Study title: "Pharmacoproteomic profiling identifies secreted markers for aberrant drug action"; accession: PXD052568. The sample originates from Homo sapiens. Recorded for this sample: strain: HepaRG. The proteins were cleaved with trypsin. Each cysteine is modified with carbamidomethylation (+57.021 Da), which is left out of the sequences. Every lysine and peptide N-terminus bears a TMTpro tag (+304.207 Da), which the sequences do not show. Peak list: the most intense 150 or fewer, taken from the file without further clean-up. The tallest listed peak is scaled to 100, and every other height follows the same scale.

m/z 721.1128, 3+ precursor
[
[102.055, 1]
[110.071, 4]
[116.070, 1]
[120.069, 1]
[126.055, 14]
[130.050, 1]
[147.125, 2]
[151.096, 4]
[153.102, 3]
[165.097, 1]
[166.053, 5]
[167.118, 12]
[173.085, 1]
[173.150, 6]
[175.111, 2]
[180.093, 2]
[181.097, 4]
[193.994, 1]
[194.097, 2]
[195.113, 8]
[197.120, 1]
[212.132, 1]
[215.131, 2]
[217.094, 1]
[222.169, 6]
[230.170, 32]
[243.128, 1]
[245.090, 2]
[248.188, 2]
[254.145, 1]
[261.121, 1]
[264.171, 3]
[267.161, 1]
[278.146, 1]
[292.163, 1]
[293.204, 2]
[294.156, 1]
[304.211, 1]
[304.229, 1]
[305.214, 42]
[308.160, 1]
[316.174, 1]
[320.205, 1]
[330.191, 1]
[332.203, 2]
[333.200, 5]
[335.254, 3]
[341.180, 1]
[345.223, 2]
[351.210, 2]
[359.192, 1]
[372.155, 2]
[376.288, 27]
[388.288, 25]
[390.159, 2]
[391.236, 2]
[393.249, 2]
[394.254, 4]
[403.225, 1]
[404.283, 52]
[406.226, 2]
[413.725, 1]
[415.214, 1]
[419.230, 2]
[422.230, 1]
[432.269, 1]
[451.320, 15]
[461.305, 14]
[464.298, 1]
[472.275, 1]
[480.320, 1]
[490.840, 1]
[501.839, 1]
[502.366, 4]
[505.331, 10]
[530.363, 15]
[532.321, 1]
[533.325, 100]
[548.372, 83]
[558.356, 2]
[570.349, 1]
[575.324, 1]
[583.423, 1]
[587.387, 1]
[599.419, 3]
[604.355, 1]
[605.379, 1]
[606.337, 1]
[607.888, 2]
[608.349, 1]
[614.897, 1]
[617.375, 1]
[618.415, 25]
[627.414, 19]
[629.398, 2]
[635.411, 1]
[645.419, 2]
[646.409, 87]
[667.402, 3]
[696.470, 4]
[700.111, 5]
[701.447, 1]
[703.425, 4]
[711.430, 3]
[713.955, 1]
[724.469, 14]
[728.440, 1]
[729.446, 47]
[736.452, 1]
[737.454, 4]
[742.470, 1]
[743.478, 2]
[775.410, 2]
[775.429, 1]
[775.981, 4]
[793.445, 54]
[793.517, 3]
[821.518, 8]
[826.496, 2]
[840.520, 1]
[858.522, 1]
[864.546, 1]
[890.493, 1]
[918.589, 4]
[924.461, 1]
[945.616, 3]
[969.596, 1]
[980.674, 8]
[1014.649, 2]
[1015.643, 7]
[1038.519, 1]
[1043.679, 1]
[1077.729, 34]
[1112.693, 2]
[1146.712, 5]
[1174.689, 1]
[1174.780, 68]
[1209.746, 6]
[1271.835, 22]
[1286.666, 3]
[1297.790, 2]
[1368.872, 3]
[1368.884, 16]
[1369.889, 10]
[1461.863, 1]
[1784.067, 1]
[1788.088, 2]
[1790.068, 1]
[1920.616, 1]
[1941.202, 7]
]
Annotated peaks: 451.320 -> y1 +K, 548.372 -> y2 +P, 980.674 -> y3 +K, 490.840 -> y3 2+, 1077.729 -> y4 +P, 1174.780 -> y5 +P, 1271.835 -> y6 +P, 1368.884 -> y7 +P, 404.283 -> b1 +V, 533.325 -> b2 +E, 646.409 -> b3 +I, 793.445 -> b4 +M(ox), 890.493 -> b5 +P, 530.363 -> y2-H2O, 729.446 -> b4-CH4SO, 775.429 -> b4-H2O, 826.496 -> b5-CH4SO, 376.288 -> a1, 505.331 -> a2, 618.415 -> a3, 167.118 -> internal PP-CO, 195.113 -> internal PP, 292.163 -> internal PPP, 627.414 -> internal PPK, 724.469 -> internal PPPK, 821.518 -> internal PPPPK, 102.055 -> E immonium, 305.214 -> cleaved tag, 1369.889 -> y7 isotope
Likeliest peptide: VEIM(ox)PPPPKPK [99%]
PTMs: oxidation on M4 | Molecular formula: C82[13C]21H172N16[15N]6O24S | Theoretical neutral mass: 2160.3162 Da | Error: +0.2 ppm | Share of listed intensity explained: 71% | Protein: Lipoamide acyltransferase component of branched-chain alpha-keto acid dehydrogenase complex, mitochondrial (DBT, P11182) | Position in protein: 223-233 | Precursor neutral mass: 2160.317 Da | Residues the ladder does not order: none